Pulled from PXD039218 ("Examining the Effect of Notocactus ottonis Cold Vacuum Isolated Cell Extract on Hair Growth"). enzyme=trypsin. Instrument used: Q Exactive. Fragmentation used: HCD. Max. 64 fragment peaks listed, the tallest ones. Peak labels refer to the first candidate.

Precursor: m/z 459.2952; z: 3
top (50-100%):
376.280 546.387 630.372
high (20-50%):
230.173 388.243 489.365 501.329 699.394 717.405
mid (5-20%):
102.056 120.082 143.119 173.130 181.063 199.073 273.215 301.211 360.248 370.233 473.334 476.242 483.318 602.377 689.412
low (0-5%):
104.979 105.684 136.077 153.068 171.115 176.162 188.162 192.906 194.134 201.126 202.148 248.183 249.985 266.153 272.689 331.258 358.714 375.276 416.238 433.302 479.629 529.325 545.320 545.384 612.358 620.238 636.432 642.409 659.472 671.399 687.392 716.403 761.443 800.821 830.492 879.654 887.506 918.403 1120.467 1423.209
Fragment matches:
mz,ion
102.056,immonium E
143.119,int. LG-CO
171.115,int. LG
173.130,int. SL-CO
201.126,int. SL
230.173,whole tag
273.215,a1
301.211,b1
360.248,a2
370.233,b2-H2O
376.280,y1
388.243,b2
473.334,a3
483.318,b3-H2O
489.365,y2
501.329,b3
546.387,y3
602.377,a4
612.358,b4-H2O
630.372,b4
659.472,y4
689.412,a5
699.394,b5-H2O
717.405,b5
830.492,b6
887.506,b7
Plausible peptides: {"[+229.1629]-ASLESLGLK[+229.1629]": 0.99}
Intensity explained: 85% | Bonds covered: 8 of 8 | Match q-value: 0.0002 | Source protein: Serpin B5 (Serpinb5, P70124) | Position in protein: 286-294